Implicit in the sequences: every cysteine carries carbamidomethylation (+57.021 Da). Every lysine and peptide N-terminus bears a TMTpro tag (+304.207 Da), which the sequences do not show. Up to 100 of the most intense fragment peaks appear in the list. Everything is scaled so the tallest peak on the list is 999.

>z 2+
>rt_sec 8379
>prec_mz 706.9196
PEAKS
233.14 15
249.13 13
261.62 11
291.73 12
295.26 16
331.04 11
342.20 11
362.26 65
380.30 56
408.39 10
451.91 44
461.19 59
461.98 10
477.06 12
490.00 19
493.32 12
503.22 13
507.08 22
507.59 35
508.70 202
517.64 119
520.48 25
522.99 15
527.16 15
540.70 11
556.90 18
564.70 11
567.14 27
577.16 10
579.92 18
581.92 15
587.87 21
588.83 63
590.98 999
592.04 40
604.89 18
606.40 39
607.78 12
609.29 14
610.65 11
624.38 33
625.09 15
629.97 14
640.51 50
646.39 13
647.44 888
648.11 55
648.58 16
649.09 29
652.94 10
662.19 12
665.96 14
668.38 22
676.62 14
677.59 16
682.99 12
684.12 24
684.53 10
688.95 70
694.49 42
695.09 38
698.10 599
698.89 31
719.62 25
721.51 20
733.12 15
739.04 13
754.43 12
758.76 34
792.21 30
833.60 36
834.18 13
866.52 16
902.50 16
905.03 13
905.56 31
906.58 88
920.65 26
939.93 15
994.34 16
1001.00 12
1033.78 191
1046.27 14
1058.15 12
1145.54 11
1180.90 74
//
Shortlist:
1) STLINSLFLT 0.99
PTMs: only the fixed ones
Molecular formula: C59[13C]7H110N12[15N]2O19
Monoisotopic mass: 1411.8247 Da
Explained intensity: 23%
Backbone bonds with an ion: 5 of 9
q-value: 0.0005
Precursor neutral mass: 1411.825 Da
Peptide ends: one end was not made by the enzyme
Residues whose order the peaks leave open: S1-L3, S6-L7, L9-T10
Ion assignments:
362.26	y(3)-H2O
380.30	y(3)
606.40	b(3)
694.49	y(6)
698.10	p-H2O++
719.62	b(4)
833.60	b(5)
1033.78	b(7)
1180.90	b(8)

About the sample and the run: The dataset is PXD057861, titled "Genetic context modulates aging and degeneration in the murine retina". The sample was obtained from Mus musculus. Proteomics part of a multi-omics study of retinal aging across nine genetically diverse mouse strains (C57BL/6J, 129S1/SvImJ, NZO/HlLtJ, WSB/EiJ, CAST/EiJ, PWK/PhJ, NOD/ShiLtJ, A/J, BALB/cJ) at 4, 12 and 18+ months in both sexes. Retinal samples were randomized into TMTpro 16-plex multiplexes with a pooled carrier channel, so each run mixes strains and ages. The digesting enzyme was trypsin. Acquisition details: instrument Orbitrap Eclipse, fragmentation CID. The fragment scans are low resolution (about ±0.5 m/z).